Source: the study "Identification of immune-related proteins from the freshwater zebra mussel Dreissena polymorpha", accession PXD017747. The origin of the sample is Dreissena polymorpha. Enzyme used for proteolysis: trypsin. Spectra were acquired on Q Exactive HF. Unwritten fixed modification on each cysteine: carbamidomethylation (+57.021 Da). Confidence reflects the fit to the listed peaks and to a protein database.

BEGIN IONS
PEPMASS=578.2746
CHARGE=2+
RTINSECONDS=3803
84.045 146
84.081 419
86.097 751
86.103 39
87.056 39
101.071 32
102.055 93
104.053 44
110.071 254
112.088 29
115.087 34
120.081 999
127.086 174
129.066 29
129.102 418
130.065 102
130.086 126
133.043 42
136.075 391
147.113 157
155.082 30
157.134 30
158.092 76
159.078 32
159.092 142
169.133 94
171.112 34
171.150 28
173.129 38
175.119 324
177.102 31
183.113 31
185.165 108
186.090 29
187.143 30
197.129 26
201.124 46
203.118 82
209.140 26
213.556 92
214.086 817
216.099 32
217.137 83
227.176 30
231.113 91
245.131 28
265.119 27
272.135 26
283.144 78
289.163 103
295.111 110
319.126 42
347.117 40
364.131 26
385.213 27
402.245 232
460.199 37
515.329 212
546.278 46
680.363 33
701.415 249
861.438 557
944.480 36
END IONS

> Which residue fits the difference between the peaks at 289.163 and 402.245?
Between the peaks lies a gap of 113.082, matching leucine or isoleucine (L/I), for which the residue mass is 113.084.

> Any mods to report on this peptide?
Yes, the peptide has oxidation on M2.

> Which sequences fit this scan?
1. FM(ox)CWILNR (very strong, 99%)

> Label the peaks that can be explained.
86.097,imm(L/I)
87.056,imm(N)
104.053,imm(M)
112.088,imm(R-17)
120.081,imm(F)
133.043,imm(C(cam))
158.092,y1-17
159.092,imm(W)
175.119,y1
227.176,int(IL)
231.113,b2-64
272.135,y2-17
289.163,y2
295.111,b2
347.117,int(CW)
402.245,y3
460.199,int(CWI)
515.329,y4
546.278,parent-64^2+
701.415,y5
861.438,y6
944.480,y7-64